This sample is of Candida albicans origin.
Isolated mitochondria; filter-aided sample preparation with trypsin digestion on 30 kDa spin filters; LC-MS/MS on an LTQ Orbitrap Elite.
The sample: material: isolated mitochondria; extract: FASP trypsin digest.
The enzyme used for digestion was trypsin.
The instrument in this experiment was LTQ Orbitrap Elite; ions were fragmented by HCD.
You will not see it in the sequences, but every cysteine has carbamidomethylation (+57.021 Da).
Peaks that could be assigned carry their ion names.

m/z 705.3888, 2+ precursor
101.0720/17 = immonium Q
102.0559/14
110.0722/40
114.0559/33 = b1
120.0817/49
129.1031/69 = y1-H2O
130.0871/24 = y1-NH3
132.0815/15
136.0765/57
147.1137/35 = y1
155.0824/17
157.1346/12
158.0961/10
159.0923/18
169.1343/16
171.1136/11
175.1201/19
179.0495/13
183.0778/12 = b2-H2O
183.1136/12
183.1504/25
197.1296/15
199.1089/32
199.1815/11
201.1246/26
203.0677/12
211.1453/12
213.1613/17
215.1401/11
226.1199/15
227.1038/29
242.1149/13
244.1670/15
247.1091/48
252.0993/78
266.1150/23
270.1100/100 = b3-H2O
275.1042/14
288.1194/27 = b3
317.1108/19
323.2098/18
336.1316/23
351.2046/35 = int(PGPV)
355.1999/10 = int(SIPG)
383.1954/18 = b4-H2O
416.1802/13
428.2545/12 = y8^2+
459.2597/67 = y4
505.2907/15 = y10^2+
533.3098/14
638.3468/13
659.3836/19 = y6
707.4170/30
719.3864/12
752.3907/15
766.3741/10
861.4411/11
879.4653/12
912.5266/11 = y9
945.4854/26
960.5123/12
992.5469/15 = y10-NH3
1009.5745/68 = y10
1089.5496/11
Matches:
* (+42.01)-ASSIPGPVSLPQSK | very high
Elemental formula: C62H104N16O21
Bond coverage: 8 of 13
Neutral mass: 1408.763 Da
Order not shown by the fragments: P7-V8, S9-L10, P11-S13